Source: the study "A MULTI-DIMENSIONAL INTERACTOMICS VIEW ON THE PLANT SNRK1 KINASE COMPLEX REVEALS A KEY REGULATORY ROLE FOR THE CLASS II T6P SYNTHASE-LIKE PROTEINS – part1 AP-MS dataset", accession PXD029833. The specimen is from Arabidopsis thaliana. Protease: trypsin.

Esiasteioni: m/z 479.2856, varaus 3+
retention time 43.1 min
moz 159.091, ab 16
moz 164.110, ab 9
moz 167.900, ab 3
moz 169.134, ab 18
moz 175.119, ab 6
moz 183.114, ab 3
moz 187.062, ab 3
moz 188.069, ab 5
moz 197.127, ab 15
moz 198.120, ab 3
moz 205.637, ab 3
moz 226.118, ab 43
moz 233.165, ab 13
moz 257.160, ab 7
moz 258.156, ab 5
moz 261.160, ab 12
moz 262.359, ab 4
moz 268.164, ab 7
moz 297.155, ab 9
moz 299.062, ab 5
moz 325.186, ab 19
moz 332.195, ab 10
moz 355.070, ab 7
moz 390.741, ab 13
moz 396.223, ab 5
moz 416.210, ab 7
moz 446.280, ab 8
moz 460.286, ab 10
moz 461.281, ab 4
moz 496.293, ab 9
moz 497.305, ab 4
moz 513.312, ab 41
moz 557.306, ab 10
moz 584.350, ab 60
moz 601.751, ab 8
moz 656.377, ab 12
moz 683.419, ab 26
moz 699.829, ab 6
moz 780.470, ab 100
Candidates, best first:
#1 LFAPQVPVAPLQR 99%
Elemental formula: C68H110N18O16
Explained intensity: 79%
Bonds covered: 8 of 12
Observed mass: 1434.835 Da
Cleavage: one end was not made by the enzyme
Residues the ladder does not order: L1-F2, P4-Q5, P10-Q12
Interpreted peaks: 169.134: VP-CO internal; 175.119: y1; 197.127: VP internal; 226.118: PQ internal; 233.165: a2; 257.160: y4++; 261.160: b2; 268.164: PVA internal; 297.155: APQ internal; 325.186: PQV internal; 332.195: b3; 390.741: y7++; 396.223: APQV internal; 496.293: y4-NH3; 513.312: y4; 557.306: b5; 584.350: y5; 656.377: b6; 683.419: y6; 780.470: y7